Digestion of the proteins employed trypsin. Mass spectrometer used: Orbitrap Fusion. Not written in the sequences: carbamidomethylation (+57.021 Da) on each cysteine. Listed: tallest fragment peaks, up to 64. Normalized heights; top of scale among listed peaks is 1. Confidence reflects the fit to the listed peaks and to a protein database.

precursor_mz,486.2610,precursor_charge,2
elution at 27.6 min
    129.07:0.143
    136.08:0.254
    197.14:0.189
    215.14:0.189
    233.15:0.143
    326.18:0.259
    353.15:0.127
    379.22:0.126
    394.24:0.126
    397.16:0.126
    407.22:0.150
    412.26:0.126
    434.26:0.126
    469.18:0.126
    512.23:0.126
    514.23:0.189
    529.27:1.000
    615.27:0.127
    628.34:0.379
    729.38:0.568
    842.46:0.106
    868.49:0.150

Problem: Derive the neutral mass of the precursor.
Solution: 970.507 Da = 2 × (m/z − 1.00728).

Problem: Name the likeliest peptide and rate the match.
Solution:
- ELTVPGAER (0.99)

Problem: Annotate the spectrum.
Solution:
y5 529.27
y6 628.34
y7 729.38
y8 842.46

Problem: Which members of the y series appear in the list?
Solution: y5, y6, y7 and y8.

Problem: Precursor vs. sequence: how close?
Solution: The mass error is -0.9 ppm, as the calculated m/z is 486.2615.

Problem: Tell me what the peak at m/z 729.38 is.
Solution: Peak m/z 729.38 -> y7: the last 7 residues (TVPGAER), charge 1+.